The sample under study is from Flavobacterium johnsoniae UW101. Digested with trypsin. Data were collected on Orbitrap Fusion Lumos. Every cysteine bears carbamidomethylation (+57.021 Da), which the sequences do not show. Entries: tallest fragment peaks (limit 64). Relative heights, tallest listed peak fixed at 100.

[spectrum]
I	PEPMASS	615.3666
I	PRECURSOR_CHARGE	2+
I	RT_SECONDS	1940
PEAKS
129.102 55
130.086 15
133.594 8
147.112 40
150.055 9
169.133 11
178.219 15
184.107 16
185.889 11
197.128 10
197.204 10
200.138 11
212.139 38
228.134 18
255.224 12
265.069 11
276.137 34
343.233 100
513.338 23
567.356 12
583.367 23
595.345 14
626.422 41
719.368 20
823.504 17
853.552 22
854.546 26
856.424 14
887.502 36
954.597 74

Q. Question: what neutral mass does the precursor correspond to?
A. The expression (m/z − 1.00728) × 2 evaluates to 1228.719 Da.

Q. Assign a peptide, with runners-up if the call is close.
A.
1) M[Oxidation]KTNILGLPVK (prob. 99%)

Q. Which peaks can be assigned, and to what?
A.
ion	m/z
y1	147.112
y3	343.233
y5	513.338
y6	626.422
y8	853.552
y9	954.597
b2	276.137
b8	887.502
y1-18	129.102
y1-17	130.086
b2-64	212.139
b8-64	823.504
precursor-64^2	583.367
internal-PV-28	169.133
internal-PV	197.128
internal-NI-28	200.138
internal-NI	228.134